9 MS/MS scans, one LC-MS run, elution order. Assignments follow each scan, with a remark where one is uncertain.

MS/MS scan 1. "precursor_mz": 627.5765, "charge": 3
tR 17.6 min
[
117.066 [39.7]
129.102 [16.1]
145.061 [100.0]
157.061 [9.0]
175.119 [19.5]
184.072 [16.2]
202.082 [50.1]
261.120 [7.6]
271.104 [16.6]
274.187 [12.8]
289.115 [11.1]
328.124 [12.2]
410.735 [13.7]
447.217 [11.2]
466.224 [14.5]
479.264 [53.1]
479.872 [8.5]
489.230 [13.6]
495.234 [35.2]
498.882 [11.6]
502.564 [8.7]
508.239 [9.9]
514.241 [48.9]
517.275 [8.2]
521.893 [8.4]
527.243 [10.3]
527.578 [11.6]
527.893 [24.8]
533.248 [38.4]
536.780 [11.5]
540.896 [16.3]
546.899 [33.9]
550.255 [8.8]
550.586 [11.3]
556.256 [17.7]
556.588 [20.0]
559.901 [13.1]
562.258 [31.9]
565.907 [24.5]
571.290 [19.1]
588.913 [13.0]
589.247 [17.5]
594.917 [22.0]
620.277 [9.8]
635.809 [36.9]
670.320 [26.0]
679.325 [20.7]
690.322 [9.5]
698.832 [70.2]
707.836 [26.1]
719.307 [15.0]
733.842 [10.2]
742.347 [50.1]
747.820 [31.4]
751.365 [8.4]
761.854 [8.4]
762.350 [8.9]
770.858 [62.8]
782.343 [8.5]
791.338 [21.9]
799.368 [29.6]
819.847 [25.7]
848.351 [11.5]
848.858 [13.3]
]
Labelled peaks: b2 = 145.061, y8^2 = 479.264, b3 = 202.082, a2 = 117.066, y11-H3PO4^2 = 635.809, y13-H3PO4^2 = 747.820, y15-H3PO4^2 = 819.847, p-H3PO4^3 = 594.917, y14-H3PO4^2 = 791.338, y1 = 175.119, y10-H3PO4^2 = 571.290, b4-H2O = 271.104, b3-H2O = 184.072, y12-H3PO4^2 = 719.307, y7^2 = 410.735, y16-H3PO4^2 M+1 = 848.858, b5-H2O = 328.124, y9^2 = 536.780, y16-H3PO4^2 = 848.351, b4 = 289.115, y10^2 = 620.277, a4 = 261.120
Match: SGGSGS(+79.97)ES(+79.97)DHTTRSSLR
Probability: 0.75
Lower-ranked matches: SGGS(+79.97)GSES(+79.97)DHTTRSSLR, probability 0.20
These differ only in where the modification sits.
Taxon: Homo sapiens | Observed mass: 1879.708 Da

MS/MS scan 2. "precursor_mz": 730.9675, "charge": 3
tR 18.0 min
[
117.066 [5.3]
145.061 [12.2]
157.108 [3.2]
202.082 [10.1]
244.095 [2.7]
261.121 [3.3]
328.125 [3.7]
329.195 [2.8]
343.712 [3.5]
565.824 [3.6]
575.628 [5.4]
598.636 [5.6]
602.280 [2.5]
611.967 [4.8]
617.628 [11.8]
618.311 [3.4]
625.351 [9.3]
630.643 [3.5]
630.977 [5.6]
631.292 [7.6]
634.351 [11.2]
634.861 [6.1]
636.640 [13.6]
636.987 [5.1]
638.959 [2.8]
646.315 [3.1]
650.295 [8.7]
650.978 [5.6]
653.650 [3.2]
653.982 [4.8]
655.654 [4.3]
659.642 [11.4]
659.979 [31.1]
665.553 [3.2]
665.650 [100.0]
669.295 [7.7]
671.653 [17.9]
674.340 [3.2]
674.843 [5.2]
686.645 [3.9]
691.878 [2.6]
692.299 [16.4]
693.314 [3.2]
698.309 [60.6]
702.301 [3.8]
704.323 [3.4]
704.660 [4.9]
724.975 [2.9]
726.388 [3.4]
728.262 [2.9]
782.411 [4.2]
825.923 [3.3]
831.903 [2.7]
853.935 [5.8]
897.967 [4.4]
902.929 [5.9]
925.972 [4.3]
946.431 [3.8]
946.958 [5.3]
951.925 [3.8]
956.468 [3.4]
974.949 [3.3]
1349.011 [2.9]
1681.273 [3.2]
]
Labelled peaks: p-H3PO4^3 = 698.309, b2 = 145.061, y11^2 = 634.351, b3 = 202.082, y11-H2O^2 = 625.351, a2 = 117.066, y17-H3PO4^2 = 946.431, b5-H3PO4 = 328.125, y10^2 = 565.824, y13-H3PO4^2 = 726.388, y18-H3PO4^2 = 974.949, y1-H2O = 157.108, p-H2O^3 = 724.975, y3 = 329.195, y12^2 = 691.878
Match: SGGS(+79.97)GSES(+79.97)DHTTRSSLRGPR
Probability: 0.50
Lower-ranked matches: SGGSGS(+79.97)ES(+79.97)DHTTRSSLRGPR, probability 0.20; SGGS(+79.97)GS(+79.97)ESDHTTRSSLRGPR, probability 0.05
These differ only in where the modification sits.
Observed mass: 2189.881 Da

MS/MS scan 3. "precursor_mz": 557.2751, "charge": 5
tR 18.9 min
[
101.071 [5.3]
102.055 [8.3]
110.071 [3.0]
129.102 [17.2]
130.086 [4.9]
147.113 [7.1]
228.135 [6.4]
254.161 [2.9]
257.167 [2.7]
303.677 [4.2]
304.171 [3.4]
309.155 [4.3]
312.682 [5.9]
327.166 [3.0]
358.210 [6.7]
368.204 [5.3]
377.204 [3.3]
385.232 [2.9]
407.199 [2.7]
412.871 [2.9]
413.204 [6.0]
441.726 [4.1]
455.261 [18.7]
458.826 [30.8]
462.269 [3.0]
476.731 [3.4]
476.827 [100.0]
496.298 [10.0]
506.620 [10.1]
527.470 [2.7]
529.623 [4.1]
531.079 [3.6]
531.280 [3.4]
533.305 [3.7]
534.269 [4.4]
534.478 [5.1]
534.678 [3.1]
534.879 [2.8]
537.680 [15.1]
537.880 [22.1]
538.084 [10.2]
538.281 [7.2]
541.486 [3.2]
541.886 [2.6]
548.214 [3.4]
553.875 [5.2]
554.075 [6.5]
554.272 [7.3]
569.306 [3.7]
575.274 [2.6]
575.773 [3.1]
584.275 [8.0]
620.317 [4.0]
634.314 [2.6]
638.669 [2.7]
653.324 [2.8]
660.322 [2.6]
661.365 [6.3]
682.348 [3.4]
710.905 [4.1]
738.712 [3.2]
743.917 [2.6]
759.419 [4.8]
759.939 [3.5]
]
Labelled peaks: p-H3PO4^5 M+1 = 537.880, y4 = 455.261, y1-H2O = 129.102, p-H3PO4^5 = 537.680, p-H3PO4^5 M+2 = 538.084, y13^3 = 506.620, b4 = 496.298, E immonium = 102.055, b10-H3PO4^2 = 584.275, p-NH3^5 M+2 = 554.272, p-H3PO4^5 M+3 = 538.281, y1 = 147.113, y3 = 358.210, p-NH3^5 M+1 = 554.075, y4^2 = 228.135, y11^2 = 661.365, b5^2 = 312.682, b3 = 368.204, Q immonium = 101.071, p-NH3^5 = 553.875, y1-NH3 = 130.086, y13^2 = 759.419, internal-NPP = 309.155, b5-H2O^2 = 303.677, b7^2 = 441.726, y12^2 = 710.905, y5 = 569.306, b8-NH3^2 = 476.731, b5-NH3^2 = 304.171, b6^2 = 377.204, b2 = 254.161, y16^3 = 634.314
Match: RPNKQEESES(+79.97)PVERPLKENPPNK
Probability: 0.80
Lower-ranked matches: RPNKQEES(+79.97)ESPVERPLKENPPNK, probability 0.15
These differ only in where the modification sits.
Taxon: Homo sapiens | Observed mass: 2781.339 Da

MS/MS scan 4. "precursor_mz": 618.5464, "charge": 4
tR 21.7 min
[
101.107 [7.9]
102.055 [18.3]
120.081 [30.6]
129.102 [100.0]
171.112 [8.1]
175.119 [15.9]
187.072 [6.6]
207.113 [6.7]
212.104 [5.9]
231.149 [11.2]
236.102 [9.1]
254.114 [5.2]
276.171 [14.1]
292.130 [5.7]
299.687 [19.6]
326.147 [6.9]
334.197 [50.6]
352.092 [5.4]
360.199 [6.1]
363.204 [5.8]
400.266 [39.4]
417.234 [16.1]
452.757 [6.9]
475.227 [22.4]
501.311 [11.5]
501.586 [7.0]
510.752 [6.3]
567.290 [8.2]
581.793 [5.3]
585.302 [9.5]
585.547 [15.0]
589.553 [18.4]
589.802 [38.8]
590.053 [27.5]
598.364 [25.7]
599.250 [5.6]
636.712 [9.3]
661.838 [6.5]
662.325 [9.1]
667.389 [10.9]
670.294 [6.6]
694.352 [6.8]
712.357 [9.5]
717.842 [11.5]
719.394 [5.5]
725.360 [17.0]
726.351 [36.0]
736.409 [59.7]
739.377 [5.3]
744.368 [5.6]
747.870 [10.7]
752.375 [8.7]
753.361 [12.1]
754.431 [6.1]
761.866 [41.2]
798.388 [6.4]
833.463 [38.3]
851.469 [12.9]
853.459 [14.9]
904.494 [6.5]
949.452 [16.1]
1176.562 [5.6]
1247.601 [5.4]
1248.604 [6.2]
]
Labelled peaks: y6-H3PO4^2 = 334.197, b15^2 = 761.866, y3 = 400.266, b11^2 = 589.802, b14^2 = 726.351, F immonium = 120.081, y5 = 598.364, y8^2 = 475.227, y5^2 = 299.687, E immonium = 102.055, b7 = 725.360, y8 = 949.452, y1 = 175.119, b8 = 853.459, b2 = 276.171, y8-H3PO4 = 851.469, b15-NH3^2 = 753.361, y4 = 501.311, b14-NH3^2 = 717.842, y6-H3PO4 = 667.389, y14-H3PO4^2 = 712.357, b5 = 567.290, a1 = 101.107, internal-PNN = 326.147, internal-GE = 187.072, b13^2 = 661.838, y9^2 = 510.752, b12-NH3 = 1248.604, y7-H3PO4 = 754.431, internal-PN = 212.104, b3 = 363.204, internal-FSG = 292.130, b12-H2O = 1247.601, internal-PSS(+79.97) = 352.092
Match: KFSGFSAKPNNSGEAPSS(+79.97)PTPKR
Probability: 0.98
Error: -3.1 ppm | Cleavages seen: 13 of 22 | Taxon: Homo sapiens | Observed mass: 2470.156 Da

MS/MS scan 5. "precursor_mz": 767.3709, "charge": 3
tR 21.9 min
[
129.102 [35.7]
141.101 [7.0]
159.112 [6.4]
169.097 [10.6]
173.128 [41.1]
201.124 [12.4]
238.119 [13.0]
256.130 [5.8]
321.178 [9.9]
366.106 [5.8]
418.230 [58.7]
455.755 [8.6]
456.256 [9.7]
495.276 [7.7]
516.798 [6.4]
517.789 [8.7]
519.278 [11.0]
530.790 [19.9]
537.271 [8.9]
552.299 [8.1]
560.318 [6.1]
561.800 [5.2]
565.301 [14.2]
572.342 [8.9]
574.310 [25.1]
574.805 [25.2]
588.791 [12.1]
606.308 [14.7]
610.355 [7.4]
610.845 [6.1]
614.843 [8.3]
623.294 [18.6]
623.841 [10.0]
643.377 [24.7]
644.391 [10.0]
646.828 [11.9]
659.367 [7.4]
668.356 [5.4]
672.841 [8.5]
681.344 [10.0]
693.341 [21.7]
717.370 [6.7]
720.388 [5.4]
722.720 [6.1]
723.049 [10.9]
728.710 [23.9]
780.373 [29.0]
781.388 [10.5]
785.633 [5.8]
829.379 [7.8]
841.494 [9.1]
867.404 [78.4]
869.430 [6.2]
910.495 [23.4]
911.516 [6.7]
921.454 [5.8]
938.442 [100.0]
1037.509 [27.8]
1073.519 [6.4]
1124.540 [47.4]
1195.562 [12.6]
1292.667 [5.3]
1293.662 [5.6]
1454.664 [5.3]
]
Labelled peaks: y10 = 938.442, y9 = 867.404, y4 = 418.230, y12 = 1124.540, a2 = 173.128, y1-H2O = 129.102, y8 = 780.373, y11 = 1037.509, b6 = 643.377, b9-H3PO4 = 910.495, y7 = 693.341, b12-H2O^2 = 623.294, y6 = 606.308, internal-PAS-H2O = 238.119, y13 = 1195.562, b2 = 201.124, b11^2 = 588.791, y14^2 = 646.828, y5 = 519.278, internal-AP = 169.097, y3 = 321.178, b9-H3PO4^2 M+1 = 456.256, b5 = 572.342, b9-H3PO4^2 = 455.755, b13-H2O^2 = 672.841, y17^2 = 829.379, internal-AP-CO = 141.101, internal-PAS = 256.130, internal-PTS(+79.97) = 366.106, b14-H3PO4^2 = 668.356
Match: SLKKDAPTS(+79.97)PASVASSSSTPSSK
Probability: 0.75
Lower-ranked matches: SLKKDAPT(+79.97)SPASVASSSSTPSSK, probability 0.25
These differ only in where the modification sits.
Taxon: Homo sapiens | Observed mass: 2299.091 Da

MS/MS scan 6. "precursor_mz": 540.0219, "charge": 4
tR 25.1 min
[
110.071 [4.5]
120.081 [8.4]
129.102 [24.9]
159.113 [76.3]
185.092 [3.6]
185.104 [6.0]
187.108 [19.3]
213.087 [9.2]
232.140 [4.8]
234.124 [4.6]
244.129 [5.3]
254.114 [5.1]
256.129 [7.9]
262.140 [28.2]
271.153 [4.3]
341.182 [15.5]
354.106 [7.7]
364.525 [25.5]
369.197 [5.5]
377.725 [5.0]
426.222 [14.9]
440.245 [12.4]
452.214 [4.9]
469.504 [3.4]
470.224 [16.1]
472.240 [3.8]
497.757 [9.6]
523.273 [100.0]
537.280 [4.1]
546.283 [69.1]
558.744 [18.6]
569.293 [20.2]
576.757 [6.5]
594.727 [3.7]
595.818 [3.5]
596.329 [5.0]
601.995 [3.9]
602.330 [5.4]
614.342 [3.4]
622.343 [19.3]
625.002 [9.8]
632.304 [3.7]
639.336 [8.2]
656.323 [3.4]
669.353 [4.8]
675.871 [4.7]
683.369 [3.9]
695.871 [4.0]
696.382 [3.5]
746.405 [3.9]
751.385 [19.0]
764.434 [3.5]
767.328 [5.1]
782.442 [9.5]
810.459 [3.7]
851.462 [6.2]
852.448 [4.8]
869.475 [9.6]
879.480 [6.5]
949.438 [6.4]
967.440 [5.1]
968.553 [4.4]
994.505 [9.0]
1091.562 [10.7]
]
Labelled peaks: y5 = 523.273, a2 = 159.113, y10^2 = 546.283, y5^2 = 262.140, y10^3 = 364.525, internal-PDKEV = 569.293, b2 = 187.108, y6 = 622.343, y7 = 751.385, internal-PDKE = 470.224, internal-PDK = 341.182, y4 = 426.222, y8^2 = 440.245, y10 = 1091.562, y9^2 = 497.757, b9-H3PO4 = 869.475, b8-H3PO4 = 782.442, internal-PD = 213.087, y9 = 994.505, y12^2 = 639.336, b3-H3PO4 = 256.129, b3 = 354.106, y8 = 879.480, b9-H2O = 949.438, y3^2 = 185.104, y3 = 369.197, y17^3 M+1 = 602.330, internal-DK = 244.129, b7 = 767.328, y2 = 232.140, b7-H3PO4 = 669.353, H immonium = 110.071, y10-H2O^2 = 537.280, y13^2 = 695.871, y14^2 = 746.405, y17^3 = 601.995, internal-DKEV = 472.240, internal-PS = 185.092, y11^2 = 595.818
Match: SVS(+79.97)PSKTLSVPDKEVPGHGR
Probability: 0.95
Error: -1.9 ppm | Cleavages seen: 15 of 19 | Taxon: Homo sapiens | Observed mass: 2156.058 Da

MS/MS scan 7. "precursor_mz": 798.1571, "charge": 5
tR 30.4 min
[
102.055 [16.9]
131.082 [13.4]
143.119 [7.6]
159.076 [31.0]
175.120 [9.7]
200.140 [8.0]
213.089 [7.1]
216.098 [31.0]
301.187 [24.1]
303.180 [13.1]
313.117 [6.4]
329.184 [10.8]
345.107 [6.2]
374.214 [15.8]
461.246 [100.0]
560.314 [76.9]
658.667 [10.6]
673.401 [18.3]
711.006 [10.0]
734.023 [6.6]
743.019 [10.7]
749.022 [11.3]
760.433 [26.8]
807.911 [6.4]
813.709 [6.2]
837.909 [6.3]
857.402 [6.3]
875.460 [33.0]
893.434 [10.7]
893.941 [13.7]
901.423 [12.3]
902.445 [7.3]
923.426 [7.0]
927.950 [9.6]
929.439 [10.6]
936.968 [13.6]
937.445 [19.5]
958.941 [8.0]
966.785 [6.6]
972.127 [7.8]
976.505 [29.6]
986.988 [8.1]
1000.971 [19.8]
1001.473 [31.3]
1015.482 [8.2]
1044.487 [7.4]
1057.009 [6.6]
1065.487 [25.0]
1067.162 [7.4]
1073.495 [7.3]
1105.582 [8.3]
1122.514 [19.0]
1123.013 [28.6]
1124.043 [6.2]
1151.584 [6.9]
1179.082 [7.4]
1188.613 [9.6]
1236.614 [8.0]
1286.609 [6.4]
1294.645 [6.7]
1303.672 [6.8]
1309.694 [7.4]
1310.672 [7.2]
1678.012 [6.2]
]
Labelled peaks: y4 = 461.246, y5 = 560.314, y8 = 875.460, b21^2 M+1 = 1001.473, b3 = 216.098, b2 = 159.076, y9 = 976.505, b23^2 M+1 = 1123.013, y7 = 760.433, b22^2 = 1065.487, a4 = 301.187, b21^2 = 1000.971, b23^2 = 1122.514, y6 = 673.401, E immonium = 102.055, y3 = 374.214, b19^2 M+1 = 893.941, a2 = 131.082, y2 = 303.180, b4 = 329.184, b19^2 = 893.434, y1 = 175.120, b20-H2O^2 = 927.950, internal-DND = 345.107
Match: TGGIGDSRPPSFHPHAGGGSQENLDNDT(+79.97)ETDSLVSAQR
Probability: 0.90
Error: +0.7 ppm | Cleavages seen: 16 of 37 | Taxon: Homo sapiens | Observed mass: 3985.749 Da

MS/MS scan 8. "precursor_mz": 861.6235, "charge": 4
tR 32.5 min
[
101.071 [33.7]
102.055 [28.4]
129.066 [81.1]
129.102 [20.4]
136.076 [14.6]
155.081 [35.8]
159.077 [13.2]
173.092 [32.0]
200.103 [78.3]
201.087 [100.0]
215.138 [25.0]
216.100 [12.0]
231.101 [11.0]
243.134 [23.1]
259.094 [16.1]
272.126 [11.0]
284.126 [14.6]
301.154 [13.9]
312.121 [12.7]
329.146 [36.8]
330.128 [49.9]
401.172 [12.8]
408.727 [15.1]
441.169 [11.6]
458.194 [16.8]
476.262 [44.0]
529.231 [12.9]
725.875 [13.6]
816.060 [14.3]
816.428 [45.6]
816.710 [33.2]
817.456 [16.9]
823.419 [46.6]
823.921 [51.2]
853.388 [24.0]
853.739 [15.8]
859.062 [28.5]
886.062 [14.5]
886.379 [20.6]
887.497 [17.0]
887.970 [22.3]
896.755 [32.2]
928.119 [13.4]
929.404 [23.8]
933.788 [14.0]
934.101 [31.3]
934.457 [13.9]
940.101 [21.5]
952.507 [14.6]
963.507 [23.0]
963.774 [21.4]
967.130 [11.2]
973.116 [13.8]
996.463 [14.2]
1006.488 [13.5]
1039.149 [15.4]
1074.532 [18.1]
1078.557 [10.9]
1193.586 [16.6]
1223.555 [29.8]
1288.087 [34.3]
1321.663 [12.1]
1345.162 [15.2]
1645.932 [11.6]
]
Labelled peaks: b2 = 129.066, b3 = 200.103, y14^2 M+1 = 823.921, internal-AEE = 330.128, y14^2 = 823.419, y7 = 816.428, y4 = 476.262, b4 = 329.146, y22-H3PO4^2 = 1288.087, a2 = 101.071, y21-H3PO4^2 = 1223.555, E immonium = 102.055, y23^3 = 929.404, y8 = 963.507, b5 = 458.194, y7^2 = 408.727, a4 = 301.154, b6 = 529.231, internal-AEE-H2O = 312.121, internal-AAE = 272.126
Match: GAAEEAELEDS(+79.97)DDEEKPVKQDDFPKDFGPR
Probability: 0.90
Error: -2.2 ppm | Cleavages seen: 10 of 29 | Taxon: Homo sapiens | Observed mass: 3442.465 Da

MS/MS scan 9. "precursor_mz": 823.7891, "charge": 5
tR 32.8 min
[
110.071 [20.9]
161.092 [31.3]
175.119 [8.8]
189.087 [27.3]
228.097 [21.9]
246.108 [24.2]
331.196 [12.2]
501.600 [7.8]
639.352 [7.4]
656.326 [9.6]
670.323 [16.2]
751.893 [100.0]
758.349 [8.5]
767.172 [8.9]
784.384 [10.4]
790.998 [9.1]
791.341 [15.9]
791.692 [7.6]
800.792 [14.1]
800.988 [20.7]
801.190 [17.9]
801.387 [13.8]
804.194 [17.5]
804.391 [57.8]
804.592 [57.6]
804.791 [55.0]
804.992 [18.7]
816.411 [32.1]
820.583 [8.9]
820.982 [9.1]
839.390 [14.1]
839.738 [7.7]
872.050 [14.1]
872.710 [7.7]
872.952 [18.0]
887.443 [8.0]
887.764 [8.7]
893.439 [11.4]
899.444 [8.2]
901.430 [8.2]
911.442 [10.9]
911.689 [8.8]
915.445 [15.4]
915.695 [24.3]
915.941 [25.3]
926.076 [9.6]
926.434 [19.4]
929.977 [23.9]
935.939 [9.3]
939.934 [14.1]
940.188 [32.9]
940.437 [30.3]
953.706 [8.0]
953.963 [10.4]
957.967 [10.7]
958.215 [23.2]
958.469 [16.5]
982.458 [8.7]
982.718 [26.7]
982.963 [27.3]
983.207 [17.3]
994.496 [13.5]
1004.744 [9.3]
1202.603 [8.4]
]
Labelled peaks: y13^2 = 751.893, p-H3PO4^5 M+1 = 804.391, p-H3PO4^5 M+2 = 804.592, p-H3PO4^5 M+3 = 804.791, y14^2 = 816.411, a2 = 161.092, b2 = 189.087, b3 = 246.108, y16^2 = 929.977, b3-H2O = 228.097, H immonium = 110.071, y15^2 = 872.952, p-H3PO4^5 = 804.194, b13^2 = 670.323, y17^2 = 994.496, b22^3 = 790.998, y1 = 175.119, y13^3 = 501.600
Match: TSGIGDSRPPSFHPNVS(+79.97)SSHENLEPETETESVVSLRR
Probability: 0.30
Lower-ranked matches: TSGIGDSRPPSFHPNVSS(+79.97)SHENLEPETETESVVSLRR, probability 0.25; TSGIGDSRPPSFHPNVSSS(+79.97)HENLEPETETESVVSLRR, probability 0.20; TSGIGDS(+79.97)RPPSFHPNVSSSHENLEPETETESVVSLRR, probability 0.05
These differ only in where the modification sits.
Taxon: Homo sapiens | Observed mass: 4113.909 Da

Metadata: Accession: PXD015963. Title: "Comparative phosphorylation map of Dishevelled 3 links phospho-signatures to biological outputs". Species: Homo sapiens. Conditions of this sample: strain: HEK293T; material: cells, anti-FLAG immunoprecipitate (DVL3 gel band); genotype: FLAG-DVL3 overexpression; treatment: CK2α co-expression; extract: TiO2 phosphopeptide enrichment. Peptides were produced with trypsin as the protease. Acquisition: HCD on LTQ Orbitrap Elite.